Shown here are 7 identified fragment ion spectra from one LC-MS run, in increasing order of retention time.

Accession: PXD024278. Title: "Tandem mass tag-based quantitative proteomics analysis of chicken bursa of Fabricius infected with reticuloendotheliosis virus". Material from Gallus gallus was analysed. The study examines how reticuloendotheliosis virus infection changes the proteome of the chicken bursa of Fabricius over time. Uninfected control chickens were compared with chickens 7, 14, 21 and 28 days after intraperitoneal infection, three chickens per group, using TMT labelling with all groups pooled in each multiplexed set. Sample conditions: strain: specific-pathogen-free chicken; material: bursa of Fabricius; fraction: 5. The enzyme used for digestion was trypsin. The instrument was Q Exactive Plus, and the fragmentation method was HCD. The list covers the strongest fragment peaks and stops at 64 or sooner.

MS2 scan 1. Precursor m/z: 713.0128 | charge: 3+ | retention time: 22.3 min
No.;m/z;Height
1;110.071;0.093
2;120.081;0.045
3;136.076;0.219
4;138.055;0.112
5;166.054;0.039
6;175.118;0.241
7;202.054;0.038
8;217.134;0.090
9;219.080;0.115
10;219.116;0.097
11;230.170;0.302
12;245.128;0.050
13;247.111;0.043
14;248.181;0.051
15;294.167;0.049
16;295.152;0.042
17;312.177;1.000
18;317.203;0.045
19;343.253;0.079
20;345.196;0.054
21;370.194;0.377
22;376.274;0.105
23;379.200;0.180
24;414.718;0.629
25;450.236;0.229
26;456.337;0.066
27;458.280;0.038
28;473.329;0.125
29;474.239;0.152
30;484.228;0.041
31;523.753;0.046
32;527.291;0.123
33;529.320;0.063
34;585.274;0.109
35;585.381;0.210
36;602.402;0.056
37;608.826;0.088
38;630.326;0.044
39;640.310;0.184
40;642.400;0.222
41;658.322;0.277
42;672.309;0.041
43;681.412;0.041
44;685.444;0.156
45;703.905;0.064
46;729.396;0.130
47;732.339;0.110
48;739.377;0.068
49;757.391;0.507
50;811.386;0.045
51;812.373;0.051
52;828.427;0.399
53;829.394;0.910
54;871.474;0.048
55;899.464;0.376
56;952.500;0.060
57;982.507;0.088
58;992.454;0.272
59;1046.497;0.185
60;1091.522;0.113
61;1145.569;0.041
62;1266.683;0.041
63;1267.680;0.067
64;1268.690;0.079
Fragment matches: 175.118 [y1] | 312.177 [y2] | 484.228 [y4] | 585.274 [y5] | 732.339 [y6] | 829.394 [y7] | 992.454 [y8] | 1091.522 [y9] | 345.196 [b1] | 474.239 [b2] | 658.322 [b4] | 757.391 [b5] | 828.427 [b6] | 899.464 [b7] | 1046.497 [b8] | 1145.569 [b9] | 294.167 [y2-H2O] | 295.152 [y2-NH3] | 811.386 [y7-H2O] | 812.373 [y7-NH3] | 640.310 [b4-H2O] | 739.377 [b5-H2O] | 982.507 [b8-CH4SO] | 317.203 [a1] | 630.326 [a4] | 729.396 [a5] | 871.474 [a7] | 217.134 [int. PF-CO] | 219.080 [int. AM[Oxidation]] | 219.116 [int. M[Oxidation]V-CO] | 245.128 [int. PF] | 247.111 [int. M[Oxidation]V] | 110.071 [immonium H] | 120.081 [immonium F] | 136.076 [immonium Y] | 230.170 [intact tag]
First choice: [TMT6plex]-DEPSVAAM[Oxidation]VYPFTGDHR (99%)
Intensity explained: 66%; Backbone bonds with an ion: 14 of 16; Neutral mass: 2136.017 Da

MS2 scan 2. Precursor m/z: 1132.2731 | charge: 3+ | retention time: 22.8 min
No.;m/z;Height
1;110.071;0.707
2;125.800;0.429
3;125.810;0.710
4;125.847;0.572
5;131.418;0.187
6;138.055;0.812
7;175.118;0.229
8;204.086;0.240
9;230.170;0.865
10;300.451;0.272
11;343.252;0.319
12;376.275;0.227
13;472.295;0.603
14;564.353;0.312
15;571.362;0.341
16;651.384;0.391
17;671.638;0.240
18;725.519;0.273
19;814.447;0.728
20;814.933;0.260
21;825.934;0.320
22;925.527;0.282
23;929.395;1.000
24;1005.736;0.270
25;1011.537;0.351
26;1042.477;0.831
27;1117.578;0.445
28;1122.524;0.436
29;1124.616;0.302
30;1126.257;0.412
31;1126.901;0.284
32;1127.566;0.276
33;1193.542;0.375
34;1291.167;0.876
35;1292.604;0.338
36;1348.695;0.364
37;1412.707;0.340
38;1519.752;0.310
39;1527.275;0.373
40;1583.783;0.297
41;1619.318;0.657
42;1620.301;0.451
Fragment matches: 376.275 [y1] | 564.353 [y3] | 651.384 [y4] | 1011.537 [y8] | 1124.616 [y9] | 1291.167 [y25^2] | 1348.695 [y26^2] | 1412.707 [y27^2] | 343.252 [b1] | 472.295 [b2] | 571.362 [b3] | 814.447 [b5] | 814.933 [b14^2] | 1127.566 [b21-NH3^2] | 1126.257 [precursor-H2O^3] | 230.170 [intact tag]
First choice: [TMT6plex]-IEVQDASGGTTALRPSASTQALSSSVSTSK[TMT6plex] (90%)
Intensity explained: 38%; Backbone bonds with an ion: 11 of 29; Neutral mass: 3393.797 Da

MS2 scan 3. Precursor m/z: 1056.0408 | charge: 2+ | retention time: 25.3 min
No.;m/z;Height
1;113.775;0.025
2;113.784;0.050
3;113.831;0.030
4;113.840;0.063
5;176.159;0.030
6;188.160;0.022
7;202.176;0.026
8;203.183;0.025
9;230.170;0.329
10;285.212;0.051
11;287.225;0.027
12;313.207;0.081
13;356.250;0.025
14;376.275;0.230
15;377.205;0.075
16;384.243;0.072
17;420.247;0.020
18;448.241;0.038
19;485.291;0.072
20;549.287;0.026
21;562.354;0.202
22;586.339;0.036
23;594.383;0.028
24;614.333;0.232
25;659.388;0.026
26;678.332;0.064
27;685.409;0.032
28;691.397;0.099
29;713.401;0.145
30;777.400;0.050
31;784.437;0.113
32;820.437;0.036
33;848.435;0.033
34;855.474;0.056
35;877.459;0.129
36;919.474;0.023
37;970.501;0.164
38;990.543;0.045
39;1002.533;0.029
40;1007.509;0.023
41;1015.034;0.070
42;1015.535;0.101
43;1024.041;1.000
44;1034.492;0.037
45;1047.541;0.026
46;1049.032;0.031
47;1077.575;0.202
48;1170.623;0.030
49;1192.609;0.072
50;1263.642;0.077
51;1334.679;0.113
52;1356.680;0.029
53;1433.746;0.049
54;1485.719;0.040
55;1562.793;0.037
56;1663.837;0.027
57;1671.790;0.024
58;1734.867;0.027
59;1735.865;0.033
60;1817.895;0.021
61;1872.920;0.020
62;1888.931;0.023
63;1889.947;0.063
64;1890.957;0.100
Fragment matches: 376.275 [y1] | 562.354 [y2] | 691.397 [y3] | 820.437 [y4] | 877.459 [y5] | 990.543 [y6] | 1077.575 [y7] | 1192.609 [y8] | 1263.642 [y9] | 1334.679 [y10] | 1433.746 [y11] | 1562.793 [y12] | 1663.837 [y13] | 1734.867 [y14] | 377.205 [b1] | 448.241 [b2] | 549.287 [b3] | 678.332 [b4] | 777.400 [b5] | 848.435 [b6] | 919.474 [b7] | 1034.492 [b8] | 384.243 [b2-CH4SO] | 485.291 [b3-CH4SO] | 614.333 [b4-CH4SO] | 713.401 [b5-CH4SO] | 784.437 [b6-CH4SO] | 855.474 [b7-CH4SO] | 970.501 [b8-CH4SO] | 1170.623 [b10-CH4SO] | 1356.680 [b12-CH4SO] | 1485.719 [b13-CH4SO] | 420.247 [a2] | 1024.041 [precursor-CH4SO^2] | 230.170 [intact tag] | 1735.865 [y14+i]
First choice: [TMT6plex]-M[Oxidation]ATEVAADSLGEEWK[TMT6plex] (99%)
Intensity explained: 78%; Backbone bonds with an ion: 14 of 14; Neutral mass: 2110.067 Da

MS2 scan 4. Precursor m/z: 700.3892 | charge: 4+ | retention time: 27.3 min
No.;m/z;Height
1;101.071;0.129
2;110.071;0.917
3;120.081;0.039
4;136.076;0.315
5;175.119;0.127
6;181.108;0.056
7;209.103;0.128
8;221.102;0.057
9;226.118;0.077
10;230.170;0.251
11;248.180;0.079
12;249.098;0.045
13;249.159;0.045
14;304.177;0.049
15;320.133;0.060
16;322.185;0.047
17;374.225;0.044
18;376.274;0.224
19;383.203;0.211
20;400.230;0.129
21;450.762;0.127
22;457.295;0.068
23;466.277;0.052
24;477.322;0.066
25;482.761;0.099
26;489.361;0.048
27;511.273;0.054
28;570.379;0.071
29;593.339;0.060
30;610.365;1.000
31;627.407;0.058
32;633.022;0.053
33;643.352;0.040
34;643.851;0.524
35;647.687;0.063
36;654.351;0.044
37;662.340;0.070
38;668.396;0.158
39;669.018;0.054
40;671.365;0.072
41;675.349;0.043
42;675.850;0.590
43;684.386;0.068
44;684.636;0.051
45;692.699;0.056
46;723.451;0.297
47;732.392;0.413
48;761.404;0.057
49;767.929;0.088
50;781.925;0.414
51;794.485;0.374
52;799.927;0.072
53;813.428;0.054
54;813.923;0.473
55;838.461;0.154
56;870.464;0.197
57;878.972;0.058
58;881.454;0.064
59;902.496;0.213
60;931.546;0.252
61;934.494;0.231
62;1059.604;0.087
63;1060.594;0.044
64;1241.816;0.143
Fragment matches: 175.119 [y1] | 400.230 [y3] | 610.365 [y5] | 723.451 [y6] | 794.485 [y7] | 931.546 [y8] | 466.277 [y8^2] | 1059.604 [y9] | 593.339 [y15^3] | 482.761 [b4^2] | 511.273 [b5^2] | 675.850 [b8^2] | 732.392 [b9^2] | 813.923 [b10^2] | 870.464 [b11^2] | 934.494 [b12^2] | 669.018 [b13^3] | 692.699 [b14^3] | 383.203 [y3-NH3] | 684.386 [precursor-CH4SO^4] | 181.108 [int. HA-CO] | 209.103 [int. HA] | 226.118 [int. PQ] | 322.185 [int. HAI] | 101.071 [immonium Q] | 110.071 [immonium H] | 136.076 [immonium Y] | 230.170 [intact tag] | 684.636 [precursor-CH4SO^4+i]
First choice: [TMT6plex]-M[Oxidation]DK[TMT6plex]DGLTDLYIQHAIPLPQR (99%)
Intensity explained: 66%; Backbone bonds with an ion: 12 of 19; Neutral mass: 2797.528 Da

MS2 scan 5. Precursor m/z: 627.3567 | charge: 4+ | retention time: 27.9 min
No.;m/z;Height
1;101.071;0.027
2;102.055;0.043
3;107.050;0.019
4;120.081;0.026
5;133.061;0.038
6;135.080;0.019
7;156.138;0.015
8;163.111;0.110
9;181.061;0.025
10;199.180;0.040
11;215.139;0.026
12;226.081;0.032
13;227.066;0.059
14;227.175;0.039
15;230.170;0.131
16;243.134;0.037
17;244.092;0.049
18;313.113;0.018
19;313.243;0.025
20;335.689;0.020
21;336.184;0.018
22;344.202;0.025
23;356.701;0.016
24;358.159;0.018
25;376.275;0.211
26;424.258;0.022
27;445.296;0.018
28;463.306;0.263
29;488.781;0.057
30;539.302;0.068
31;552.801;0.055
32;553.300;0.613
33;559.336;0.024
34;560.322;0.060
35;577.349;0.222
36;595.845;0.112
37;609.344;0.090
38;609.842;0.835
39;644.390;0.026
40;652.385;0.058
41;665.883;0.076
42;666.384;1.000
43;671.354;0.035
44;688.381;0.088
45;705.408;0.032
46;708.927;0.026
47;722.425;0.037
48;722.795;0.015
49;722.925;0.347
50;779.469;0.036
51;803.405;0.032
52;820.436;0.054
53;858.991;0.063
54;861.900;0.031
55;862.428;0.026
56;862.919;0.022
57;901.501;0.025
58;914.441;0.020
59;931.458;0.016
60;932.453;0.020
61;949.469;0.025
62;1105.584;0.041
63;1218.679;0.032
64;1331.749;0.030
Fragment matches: 376.275 [y1] | 463.306 [y2] | 577.349 [y3] | 705.408 [y4] | 820.436 [y5] | 949.469 [y6] | 424.258 [b3^2] | 488.781 [b4^2] | 1105.584 [b5] | 553.300 [b5^2] | 1218.679 [b6] | 609.842 [b6^2] | 1331.749 [b7] | 666.384 [b7^2] | 722.925 [b8^2] | 779.469 [b9^2] | 901.501 [b11^2] | 445.296 [y2-H2O] | 559.336 [y3-H2O] | 560.322 [y3-NH3] | 688.381 [y4-NH3] | 344.202 [y4-H2O^2] | 803.405 [y5-NH3] | 931.458 [y6-H2O] | 932.453 [y6-NH3] | 199.180 [int. IL-CO] | 215.139 [int. EI-CO] | 227.175 [int. IL] | 243.134 [int. EI] | 244.092 [int. DQ] | 358.159 [int. LED] | 101.071 [immonium Q] | 102.055 [immonium E] | 230.170 [intact tag]
First choice: [TMT6plex]-K[TMT6plex]MEEEILLLEDQNSK[TMT6plex] (99%)
Intensity explained: 79%; Backbone bonds with an ion: 12 of 14; Neutral mass: 2505.398 Da

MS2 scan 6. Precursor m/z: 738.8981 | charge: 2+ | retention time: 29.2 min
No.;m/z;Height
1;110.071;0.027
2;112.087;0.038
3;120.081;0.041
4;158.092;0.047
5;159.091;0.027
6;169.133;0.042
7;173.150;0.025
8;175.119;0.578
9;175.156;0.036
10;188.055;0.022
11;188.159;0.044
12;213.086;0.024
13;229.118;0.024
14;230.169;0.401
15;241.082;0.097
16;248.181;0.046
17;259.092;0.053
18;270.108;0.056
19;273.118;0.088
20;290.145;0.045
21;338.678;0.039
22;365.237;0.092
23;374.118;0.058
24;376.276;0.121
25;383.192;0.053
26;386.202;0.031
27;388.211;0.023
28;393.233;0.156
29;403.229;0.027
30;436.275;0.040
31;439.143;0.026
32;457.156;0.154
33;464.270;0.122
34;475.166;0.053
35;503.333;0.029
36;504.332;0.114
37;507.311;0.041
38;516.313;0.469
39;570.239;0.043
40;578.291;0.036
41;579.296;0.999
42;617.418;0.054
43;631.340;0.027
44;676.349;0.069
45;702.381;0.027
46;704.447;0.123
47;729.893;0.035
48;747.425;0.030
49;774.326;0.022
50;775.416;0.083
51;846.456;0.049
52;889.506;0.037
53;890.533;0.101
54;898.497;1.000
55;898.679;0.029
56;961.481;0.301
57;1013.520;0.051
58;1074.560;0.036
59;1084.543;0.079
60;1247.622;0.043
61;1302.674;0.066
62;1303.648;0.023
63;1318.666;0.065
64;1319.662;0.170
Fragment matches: 175.119 [y1] | 290.145 [y2] | 403.229 [y3] | 516.313 [y4] | 631.340 [y5] | 702.381 [y6] | 898.497 [y8] | 1013.520 [y9] | 393.233 [b1] | 464.270 [b2] | 579.296 [b3] | 676.349 [b4] | 775.416 [b5] | 846.456 [b6] | 961.481 [b7] | 1074.560 [b8] | 1302.674 [b10] | 158.092 [y1-NH3] | 273.118 [y2-NH3] | 386.202 [y3-NH3] | 365.237 [a1] | 436.275 [a2] | 747.425 [a5] | 729.893 [precursor-H2O^2] | 213.086 [int. DP] | 229.118 [int. DL] | 383.192 [int. ADPV] | 112.087 [immonium R-NH3] | 230.169 [intact tag]
First choice: [TMT6plex]-YADPVADLLDR (99%)
Intensity explained: 71%; Backbone bonds with an ion: 10 of 10; Neutral mass: 1475.782 Da

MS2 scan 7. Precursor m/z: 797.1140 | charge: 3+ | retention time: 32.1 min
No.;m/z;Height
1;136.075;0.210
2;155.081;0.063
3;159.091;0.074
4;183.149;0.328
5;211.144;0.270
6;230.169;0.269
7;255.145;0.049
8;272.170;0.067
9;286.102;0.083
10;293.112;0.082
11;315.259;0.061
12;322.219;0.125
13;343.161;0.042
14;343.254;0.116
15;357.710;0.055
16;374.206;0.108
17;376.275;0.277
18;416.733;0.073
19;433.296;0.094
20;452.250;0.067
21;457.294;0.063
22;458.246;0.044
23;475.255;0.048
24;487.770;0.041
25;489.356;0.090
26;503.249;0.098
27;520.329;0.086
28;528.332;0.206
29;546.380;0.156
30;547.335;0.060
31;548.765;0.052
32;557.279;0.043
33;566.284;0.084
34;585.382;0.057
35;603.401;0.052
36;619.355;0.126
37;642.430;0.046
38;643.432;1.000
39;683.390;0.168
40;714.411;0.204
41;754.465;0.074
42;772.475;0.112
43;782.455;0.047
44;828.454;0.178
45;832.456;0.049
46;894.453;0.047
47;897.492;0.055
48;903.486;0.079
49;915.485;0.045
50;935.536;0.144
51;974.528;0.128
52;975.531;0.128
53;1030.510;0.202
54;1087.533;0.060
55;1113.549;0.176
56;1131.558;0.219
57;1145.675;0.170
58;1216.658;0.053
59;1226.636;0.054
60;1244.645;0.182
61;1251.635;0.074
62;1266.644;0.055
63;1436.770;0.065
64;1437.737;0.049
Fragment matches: 376.275 [y1] | 489.356 [y2] | 546.380 [y3] | 643.432 [y4] | 322.219 [y4^2] | 772.475 [y5] | 935.536 [y6] | 1145.675 [y8] | 343.254 [b1] | 457.294 [b2] | 528.332 [b3] | 714.411 [b4] | 828.454 [b5] | 915.485 [b6] | 1030.510 [b7] | 1131.558 [b8] | 1244.645 [b9] | 754.465 [y5-H2O] | 1113.549 [b8-H2O] | 1226.636 [b9-H2O] | 1436.770 [b11-H2O] | 315.259 [a1] | 155.081 [int. PG] | 183.149 [int. LP-CO] | 211.144 [int. LP] | 293.112 [int. YE] | 374.206 [int. PIY] | 503.249 [int. PIYE] | 136.075 [immonium Y] | 159.091 [immonium W] | 230.169 [intact tag]
First choice: [TMT6plex]-INAWNSDTLPIYEPGLK[TMT6plex] (99%)
Intensity explained: 71%; Backbone bonds with an ion: 15 of 16; Neutral mass: 2388.320 Da